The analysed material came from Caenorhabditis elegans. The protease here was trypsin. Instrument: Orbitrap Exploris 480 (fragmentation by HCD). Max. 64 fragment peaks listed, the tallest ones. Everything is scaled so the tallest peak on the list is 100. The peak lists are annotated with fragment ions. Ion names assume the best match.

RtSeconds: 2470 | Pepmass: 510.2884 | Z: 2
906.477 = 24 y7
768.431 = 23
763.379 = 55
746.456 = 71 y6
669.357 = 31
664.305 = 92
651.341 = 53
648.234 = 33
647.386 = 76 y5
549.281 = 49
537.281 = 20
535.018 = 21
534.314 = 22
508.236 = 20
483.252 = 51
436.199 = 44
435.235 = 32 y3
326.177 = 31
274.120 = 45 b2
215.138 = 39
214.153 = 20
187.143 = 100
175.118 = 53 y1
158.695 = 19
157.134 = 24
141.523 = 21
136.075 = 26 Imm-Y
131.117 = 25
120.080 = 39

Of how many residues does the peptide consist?
Its length is 8 residues.

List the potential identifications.
LC(+57.02)VIVPYR
How sure: almost certain

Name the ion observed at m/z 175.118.
The peak at m/z 175.118 is the ion y1, which here means the last residue (R), charge 1+.

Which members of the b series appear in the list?
b2.

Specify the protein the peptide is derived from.
Xylosylprotein 4-beta-galactosyltransferase (sqv-3, P34548), residues 53 to 60.

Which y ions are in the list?
y1, y3, y5, y6 and y7.